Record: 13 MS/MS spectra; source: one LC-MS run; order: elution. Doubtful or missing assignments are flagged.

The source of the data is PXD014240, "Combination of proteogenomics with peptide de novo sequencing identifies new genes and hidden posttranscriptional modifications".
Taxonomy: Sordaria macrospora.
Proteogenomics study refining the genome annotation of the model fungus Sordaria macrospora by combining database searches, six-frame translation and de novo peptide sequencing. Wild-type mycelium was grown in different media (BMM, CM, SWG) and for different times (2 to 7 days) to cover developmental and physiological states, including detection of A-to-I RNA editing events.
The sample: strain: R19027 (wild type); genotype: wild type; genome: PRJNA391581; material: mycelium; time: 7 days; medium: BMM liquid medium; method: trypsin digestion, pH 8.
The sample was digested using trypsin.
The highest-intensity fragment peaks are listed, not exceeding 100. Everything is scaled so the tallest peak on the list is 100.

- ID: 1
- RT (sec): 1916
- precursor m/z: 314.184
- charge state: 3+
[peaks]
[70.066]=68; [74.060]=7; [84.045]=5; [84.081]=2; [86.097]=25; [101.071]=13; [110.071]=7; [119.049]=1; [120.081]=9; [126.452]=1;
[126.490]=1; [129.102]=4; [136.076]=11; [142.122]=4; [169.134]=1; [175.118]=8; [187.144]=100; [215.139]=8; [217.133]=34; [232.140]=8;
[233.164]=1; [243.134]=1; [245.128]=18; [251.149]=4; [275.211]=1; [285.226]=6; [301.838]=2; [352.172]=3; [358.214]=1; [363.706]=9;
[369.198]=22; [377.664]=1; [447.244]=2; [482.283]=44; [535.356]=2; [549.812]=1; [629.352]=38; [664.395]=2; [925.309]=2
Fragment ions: none
Rank 1: no reliable match
Neutral mass: 939.530 Da

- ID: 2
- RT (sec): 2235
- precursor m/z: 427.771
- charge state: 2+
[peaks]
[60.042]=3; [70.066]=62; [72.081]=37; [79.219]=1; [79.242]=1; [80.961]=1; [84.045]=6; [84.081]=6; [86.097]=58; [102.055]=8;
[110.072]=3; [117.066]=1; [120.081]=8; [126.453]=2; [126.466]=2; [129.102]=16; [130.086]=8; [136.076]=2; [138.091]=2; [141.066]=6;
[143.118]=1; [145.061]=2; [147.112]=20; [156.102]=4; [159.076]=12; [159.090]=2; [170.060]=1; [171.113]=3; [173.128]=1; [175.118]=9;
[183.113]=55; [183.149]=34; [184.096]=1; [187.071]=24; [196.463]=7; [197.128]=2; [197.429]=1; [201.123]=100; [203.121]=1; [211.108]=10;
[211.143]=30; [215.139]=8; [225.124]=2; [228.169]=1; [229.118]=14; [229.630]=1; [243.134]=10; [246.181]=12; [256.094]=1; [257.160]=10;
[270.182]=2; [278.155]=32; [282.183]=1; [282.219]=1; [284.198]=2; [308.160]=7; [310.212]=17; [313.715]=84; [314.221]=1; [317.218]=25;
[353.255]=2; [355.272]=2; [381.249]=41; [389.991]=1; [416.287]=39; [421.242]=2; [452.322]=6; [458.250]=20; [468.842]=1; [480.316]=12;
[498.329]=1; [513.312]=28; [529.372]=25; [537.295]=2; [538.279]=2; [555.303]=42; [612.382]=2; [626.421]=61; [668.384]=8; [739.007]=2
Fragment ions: [(147.112, "y1"), (246.181, "y2"), (317.218, "y3"), (416.287, "y4"), (529.372, "y5"), (626.421, "y6"), (313.715, "y6^2+"), (229.118, "b2"), (129.102, "y1-H2O"), (130.086, "y1-NH3"), (228.169, "y2-H2O"), (211.108, "b2-H2O"), (308.160, "b3-H2O"), (421.242, "b4-H2O"), (102.055, "a1"), (201.123, "a2"), (143.118, "int VA-CO"), (171.113, "int VA"), (183.149, "int PL-CO"), (197.128, "int VP"), (211.143, "int PL"), (270.182, "int VAV"), (284.198, "int LVA"), (310.212, "int VPL"), (381.249, "int PLVA"), (480.316, "int PLVAV"), (70.066, "Imm-P"), (72.081, "Imm-V"), (84.045, "Imm-E-H2O"), (84.081, "Imm-K-NH3"), (86.097, "Imm-L/I")]
Rank 1: EVPLVAVK
Match confidence: very strong
Mods: none; Neutral mass: 853.527 Da; Stretches of unproven order: E1-V2

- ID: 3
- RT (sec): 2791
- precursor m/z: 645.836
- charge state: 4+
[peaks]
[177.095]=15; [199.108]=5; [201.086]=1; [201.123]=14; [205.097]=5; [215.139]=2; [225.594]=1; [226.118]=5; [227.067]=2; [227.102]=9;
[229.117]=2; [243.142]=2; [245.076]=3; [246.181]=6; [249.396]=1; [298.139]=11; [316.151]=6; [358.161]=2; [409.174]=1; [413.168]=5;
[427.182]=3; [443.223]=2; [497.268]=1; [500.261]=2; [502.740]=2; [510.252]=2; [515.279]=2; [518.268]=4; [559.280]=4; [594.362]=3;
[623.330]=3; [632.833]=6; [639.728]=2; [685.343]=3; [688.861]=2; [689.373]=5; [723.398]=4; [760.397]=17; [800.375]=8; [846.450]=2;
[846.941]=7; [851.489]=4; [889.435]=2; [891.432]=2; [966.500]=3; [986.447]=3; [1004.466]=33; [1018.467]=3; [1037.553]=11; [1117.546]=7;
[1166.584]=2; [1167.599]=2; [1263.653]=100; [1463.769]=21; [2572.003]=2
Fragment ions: none
Rank 1: no reliable match
Neutral mass: 2579.315 Da

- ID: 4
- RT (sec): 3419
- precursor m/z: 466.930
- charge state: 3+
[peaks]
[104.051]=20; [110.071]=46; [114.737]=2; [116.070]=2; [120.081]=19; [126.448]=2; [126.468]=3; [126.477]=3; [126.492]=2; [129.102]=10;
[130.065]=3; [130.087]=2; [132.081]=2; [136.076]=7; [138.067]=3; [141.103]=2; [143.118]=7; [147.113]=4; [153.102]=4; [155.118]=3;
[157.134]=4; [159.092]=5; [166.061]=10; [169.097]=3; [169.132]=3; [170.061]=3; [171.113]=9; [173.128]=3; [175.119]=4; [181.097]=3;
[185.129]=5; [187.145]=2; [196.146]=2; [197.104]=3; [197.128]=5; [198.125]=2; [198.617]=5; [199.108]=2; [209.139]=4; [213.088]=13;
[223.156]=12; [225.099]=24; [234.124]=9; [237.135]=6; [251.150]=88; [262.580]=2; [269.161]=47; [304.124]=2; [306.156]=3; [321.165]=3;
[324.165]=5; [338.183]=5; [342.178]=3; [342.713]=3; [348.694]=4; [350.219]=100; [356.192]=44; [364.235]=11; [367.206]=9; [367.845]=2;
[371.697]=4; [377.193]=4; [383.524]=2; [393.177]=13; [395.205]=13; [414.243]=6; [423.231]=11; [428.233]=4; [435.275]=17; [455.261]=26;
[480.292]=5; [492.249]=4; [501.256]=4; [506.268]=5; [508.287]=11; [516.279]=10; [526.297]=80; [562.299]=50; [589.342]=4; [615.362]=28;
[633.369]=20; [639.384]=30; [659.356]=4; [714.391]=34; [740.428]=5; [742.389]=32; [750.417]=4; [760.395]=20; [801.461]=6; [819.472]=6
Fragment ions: none
Rank 1: unassigned
Neutral mass: 1397.768 Da

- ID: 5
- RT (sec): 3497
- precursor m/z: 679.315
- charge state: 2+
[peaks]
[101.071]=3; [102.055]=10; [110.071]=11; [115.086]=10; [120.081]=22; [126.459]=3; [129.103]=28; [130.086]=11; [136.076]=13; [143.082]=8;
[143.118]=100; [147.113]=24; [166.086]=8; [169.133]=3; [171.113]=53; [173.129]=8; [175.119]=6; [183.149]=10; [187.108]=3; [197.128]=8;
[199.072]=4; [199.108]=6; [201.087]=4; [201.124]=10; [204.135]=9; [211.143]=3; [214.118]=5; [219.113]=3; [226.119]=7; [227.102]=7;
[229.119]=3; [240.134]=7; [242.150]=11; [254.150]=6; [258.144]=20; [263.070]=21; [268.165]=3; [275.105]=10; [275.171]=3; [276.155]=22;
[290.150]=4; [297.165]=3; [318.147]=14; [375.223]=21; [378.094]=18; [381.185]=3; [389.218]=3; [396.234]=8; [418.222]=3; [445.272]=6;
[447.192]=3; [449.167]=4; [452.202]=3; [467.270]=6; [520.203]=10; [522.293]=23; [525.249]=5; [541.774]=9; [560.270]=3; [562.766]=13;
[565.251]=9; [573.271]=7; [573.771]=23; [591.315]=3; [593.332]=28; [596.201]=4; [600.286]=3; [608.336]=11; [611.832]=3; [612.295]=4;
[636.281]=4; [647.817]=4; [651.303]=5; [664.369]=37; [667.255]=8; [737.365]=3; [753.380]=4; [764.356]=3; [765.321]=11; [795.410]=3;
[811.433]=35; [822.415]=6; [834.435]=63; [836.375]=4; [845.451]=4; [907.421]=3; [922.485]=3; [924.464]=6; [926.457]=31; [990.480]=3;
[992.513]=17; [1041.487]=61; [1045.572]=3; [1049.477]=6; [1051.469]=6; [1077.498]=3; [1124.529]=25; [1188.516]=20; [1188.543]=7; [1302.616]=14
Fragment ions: none
Rank 1: unassigned
Neutral mass: 1356.615 Da
Several fragments fit a peptide of similar m/z: AVM(+15.99)DDFAAFVEK (2+), giving y1 147.113, b2 171.113, y2 276.155, b3 318.147, y3 375.223, y4 522.293, y5 593.332, y6 664.369, y7 811.433, y8 926.457, y9 1041.487

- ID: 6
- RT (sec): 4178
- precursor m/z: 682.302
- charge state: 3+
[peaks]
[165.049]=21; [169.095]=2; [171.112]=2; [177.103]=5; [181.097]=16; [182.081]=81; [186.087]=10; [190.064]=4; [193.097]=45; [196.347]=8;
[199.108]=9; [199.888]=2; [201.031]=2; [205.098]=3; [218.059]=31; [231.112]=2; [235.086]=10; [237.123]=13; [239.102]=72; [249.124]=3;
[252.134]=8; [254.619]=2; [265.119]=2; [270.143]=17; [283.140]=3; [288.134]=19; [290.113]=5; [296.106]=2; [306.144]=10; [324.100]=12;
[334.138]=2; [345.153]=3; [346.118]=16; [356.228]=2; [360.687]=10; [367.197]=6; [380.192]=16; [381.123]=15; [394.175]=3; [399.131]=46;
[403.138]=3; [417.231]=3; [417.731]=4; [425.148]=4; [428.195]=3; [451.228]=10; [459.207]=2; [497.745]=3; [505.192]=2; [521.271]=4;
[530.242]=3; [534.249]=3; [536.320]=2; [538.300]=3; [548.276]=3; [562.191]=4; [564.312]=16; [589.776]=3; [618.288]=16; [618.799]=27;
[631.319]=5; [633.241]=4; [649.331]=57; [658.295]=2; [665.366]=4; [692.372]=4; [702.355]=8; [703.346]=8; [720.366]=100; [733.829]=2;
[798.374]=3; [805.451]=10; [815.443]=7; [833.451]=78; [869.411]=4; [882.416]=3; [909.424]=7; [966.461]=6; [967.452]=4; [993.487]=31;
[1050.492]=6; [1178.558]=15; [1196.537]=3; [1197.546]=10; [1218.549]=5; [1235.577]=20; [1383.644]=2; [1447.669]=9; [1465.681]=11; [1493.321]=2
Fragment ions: none
Rank 1: unidentified
Neutral mass: 2043.884 Da

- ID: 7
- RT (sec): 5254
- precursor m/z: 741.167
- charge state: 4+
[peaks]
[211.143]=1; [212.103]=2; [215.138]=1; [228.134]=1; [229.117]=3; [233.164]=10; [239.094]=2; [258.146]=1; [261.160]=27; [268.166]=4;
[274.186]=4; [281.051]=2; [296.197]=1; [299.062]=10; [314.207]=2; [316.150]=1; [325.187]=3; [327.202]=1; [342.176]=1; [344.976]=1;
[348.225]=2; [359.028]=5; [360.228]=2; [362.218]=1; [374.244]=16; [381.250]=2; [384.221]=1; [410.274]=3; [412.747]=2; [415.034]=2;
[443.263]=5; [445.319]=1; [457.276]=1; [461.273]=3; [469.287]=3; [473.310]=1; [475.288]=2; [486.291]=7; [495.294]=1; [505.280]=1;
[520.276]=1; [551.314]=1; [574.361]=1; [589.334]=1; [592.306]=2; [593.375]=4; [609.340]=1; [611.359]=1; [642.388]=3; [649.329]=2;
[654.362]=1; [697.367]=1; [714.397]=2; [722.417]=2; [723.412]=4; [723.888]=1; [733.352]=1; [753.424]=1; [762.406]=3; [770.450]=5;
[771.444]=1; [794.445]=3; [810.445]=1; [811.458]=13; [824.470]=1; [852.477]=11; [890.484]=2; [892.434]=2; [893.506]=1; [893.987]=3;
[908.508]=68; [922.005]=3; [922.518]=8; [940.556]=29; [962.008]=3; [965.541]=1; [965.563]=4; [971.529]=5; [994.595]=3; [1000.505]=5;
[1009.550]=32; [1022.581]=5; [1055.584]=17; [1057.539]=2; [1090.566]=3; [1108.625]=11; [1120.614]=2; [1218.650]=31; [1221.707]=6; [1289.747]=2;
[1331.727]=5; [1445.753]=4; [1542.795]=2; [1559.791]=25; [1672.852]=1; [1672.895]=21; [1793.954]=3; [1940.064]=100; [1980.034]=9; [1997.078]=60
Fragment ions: none
Rank 1: not identified
Neutral mass: 2960.639 Da
Several fragments fit a peptide of similar m/z: IFLVTPPPLDELK (2+), giving b2 261.160, b3 374.244, b4 473.310, b5 574.361, y7 811.458, y8 908.508, y9 1009.550, y10 1108.625, y11 1221.707

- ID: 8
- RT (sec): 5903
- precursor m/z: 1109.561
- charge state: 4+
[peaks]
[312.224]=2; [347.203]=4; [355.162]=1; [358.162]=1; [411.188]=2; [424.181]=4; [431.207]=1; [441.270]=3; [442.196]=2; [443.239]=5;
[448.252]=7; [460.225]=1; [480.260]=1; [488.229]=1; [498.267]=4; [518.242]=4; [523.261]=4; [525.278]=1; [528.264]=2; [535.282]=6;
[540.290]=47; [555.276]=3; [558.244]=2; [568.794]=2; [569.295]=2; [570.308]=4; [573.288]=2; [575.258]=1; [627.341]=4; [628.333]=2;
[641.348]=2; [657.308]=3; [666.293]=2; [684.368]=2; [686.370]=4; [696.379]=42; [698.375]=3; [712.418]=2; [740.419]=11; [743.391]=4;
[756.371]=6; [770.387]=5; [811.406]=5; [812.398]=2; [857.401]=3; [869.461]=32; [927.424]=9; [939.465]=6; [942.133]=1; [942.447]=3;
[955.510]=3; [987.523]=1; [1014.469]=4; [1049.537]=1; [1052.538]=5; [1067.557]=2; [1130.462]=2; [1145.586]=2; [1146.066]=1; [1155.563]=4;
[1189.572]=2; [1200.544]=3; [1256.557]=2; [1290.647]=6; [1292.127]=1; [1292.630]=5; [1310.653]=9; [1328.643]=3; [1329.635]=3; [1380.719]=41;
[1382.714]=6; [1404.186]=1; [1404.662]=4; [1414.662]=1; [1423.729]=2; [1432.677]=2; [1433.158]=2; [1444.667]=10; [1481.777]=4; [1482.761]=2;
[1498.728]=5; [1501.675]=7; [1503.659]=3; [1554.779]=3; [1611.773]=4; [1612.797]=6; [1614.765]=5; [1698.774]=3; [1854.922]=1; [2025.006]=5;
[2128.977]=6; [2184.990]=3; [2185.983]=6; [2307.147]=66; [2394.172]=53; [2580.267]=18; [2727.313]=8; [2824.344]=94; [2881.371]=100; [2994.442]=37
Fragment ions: none
Rank 1: unknown
Neutral mass: 4434.215 Da

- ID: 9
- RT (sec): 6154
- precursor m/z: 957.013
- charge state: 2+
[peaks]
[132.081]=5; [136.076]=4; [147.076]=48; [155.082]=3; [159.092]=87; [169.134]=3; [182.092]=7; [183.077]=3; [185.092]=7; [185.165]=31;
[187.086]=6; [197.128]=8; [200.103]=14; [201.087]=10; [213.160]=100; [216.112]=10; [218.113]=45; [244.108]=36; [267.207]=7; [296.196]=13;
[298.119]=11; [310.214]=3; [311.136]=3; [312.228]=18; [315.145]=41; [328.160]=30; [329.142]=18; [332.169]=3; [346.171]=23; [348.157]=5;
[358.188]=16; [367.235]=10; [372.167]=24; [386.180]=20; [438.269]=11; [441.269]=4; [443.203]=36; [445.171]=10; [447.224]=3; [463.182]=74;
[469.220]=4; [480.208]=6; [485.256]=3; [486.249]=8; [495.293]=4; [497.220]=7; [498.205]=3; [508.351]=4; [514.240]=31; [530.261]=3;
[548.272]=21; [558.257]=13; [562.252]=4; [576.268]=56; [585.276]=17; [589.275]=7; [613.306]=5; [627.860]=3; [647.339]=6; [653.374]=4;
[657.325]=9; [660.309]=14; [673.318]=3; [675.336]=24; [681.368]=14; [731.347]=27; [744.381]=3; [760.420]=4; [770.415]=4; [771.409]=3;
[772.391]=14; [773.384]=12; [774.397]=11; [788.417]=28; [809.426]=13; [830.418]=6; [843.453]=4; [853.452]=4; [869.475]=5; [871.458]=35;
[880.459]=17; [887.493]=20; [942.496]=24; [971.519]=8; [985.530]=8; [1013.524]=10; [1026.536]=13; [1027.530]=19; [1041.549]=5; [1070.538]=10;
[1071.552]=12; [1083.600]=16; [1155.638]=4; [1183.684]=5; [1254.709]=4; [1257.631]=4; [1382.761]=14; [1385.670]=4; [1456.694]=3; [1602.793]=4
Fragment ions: none
Rank 1: unassigned
Neutral mass: 1912.011 Da

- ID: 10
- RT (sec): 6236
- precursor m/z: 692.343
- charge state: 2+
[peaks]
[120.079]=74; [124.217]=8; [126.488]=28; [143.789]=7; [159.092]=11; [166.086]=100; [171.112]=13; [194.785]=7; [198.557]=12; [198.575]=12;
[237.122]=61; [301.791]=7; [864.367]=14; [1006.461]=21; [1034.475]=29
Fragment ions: none
Rank 1: no confident match
Neutral mass: 1382.671 Da

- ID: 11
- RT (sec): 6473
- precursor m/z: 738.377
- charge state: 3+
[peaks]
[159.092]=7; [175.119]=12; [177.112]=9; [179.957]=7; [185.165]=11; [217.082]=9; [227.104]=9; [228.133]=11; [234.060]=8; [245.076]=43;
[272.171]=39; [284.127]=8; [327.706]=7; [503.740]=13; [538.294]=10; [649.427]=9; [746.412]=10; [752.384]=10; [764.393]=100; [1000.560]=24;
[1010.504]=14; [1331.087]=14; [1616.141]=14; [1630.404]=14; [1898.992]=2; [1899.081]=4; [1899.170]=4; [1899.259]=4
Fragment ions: [(175.119, "y1"), (538.294, "y4"), (764.393, "y6"), (245.076, "b2"), (217.082, "a2"), (227.104, "int PE"), (228.133, "int LN")]
Rank 1: DEVYLNLVQEFVPETVYR
Match confidence: weak
Neutral mass: 2212.109 Da

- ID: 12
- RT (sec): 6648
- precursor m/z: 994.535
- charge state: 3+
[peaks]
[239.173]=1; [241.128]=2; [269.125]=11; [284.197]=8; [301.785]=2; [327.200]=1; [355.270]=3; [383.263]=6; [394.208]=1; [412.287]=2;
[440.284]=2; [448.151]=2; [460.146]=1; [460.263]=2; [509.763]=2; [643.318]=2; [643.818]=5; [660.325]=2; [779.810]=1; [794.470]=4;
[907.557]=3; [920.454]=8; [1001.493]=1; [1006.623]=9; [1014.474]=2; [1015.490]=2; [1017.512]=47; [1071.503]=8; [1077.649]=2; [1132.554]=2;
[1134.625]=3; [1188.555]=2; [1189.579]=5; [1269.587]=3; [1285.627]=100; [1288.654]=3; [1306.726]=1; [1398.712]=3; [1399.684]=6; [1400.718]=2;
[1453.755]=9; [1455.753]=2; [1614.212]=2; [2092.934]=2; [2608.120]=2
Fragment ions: none
Rank 1: unassigned
Neutral mass: 2980.583 Da

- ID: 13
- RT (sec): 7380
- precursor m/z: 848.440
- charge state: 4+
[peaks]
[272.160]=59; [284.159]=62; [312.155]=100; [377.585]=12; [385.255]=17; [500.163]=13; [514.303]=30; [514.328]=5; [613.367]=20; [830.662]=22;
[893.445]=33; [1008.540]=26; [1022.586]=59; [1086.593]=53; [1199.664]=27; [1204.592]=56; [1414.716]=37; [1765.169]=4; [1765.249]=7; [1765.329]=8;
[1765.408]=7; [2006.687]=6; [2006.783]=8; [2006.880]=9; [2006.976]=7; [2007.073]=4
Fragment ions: none
Rank 1: unassigned
Neutral mass: 3389.731 Da